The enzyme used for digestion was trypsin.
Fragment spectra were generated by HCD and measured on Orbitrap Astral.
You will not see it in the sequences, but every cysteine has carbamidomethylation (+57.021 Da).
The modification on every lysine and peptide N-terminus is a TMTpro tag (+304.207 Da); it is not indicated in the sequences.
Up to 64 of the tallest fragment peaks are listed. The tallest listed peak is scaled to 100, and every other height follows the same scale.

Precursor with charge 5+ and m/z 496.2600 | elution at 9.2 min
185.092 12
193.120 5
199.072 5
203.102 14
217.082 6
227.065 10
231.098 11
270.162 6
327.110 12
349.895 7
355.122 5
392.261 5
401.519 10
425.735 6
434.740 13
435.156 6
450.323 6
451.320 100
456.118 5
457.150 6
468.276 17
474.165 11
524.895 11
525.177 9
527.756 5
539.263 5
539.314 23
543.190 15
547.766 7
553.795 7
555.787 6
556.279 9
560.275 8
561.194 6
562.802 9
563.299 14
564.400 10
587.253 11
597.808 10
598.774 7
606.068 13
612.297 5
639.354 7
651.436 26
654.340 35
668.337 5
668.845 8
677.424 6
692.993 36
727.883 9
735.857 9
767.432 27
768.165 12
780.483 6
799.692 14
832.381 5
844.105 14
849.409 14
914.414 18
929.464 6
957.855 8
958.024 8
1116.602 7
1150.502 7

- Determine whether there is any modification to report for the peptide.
  No.

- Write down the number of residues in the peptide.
  16 residues long.

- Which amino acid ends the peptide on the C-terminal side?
  The residue is lysine (K).

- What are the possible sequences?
  #1 YADLTEDQLPSCESLK [99%]

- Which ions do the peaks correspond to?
  451.320 → y1
654.340 → b3
767.432 → b4
651.436 → y3
539.314 → b2
468.276 → b1
474.165 → int. PSCE
564.400 → y2
562.802 → y7(2+)
553.795 → y7-H2O(2+)
780.483 → y4
561.194 → int. PSCES